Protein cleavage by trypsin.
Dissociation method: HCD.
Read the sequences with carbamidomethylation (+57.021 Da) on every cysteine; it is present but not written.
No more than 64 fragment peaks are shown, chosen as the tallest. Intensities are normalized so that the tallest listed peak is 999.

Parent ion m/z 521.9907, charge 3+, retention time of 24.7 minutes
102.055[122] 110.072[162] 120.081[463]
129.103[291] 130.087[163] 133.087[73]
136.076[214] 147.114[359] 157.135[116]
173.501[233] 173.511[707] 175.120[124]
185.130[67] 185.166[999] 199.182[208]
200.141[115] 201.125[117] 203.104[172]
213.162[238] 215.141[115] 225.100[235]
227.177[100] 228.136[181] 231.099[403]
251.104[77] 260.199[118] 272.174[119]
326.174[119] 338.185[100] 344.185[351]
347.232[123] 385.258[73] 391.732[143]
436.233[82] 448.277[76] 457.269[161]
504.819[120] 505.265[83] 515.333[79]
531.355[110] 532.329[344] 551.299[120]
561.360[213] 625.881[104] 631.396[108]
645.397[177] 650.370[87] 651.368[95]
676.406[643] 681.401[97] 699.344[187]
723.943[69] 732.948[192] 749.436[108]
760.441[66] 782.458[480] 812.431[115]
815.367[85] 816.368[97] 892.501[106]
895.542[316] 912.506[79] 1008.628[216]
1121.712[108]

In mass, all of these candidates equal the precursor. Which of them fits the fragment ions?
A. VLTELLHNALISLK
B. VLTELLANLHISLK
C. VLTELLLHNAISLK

(C)

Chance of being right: 99%
Peak labels:
- 102.06: imm(E)
- 110.07: imm(H)
- 129.10: y1-H2O
- 130.09: y1-NH3
- 147.11: y1
- 157.14: internal AI-CO
- 185.13: internal AI
- 185.17: a2
- 199.18: internal LL-CO
- 201.13: internal IS
- 203.10: internal TE-CO
- 213.16: b2
- 215.14: internal LT
- 227.18: internal LL
- 231.10: internal TE
- 260.20: y2
- 326.17: internal LTE-H2O
- 344.19: internal LTE
- 347.23: y3
- 391.73: y7++
- 436.23: internal LHNA
- 448.28: y8++
- 457.27: internal LTEL
- 504.82: y9++
- 531.36: y5
- 561.36: y10++
- 625.88: y11++
- 645.40: y6
- 676.41: y12++
- 723.94: y13-H2O++
- 732.95: y13++
- 782.46: y7
- 895.54: y8
- 1008.63: y9
- 1121.71: y10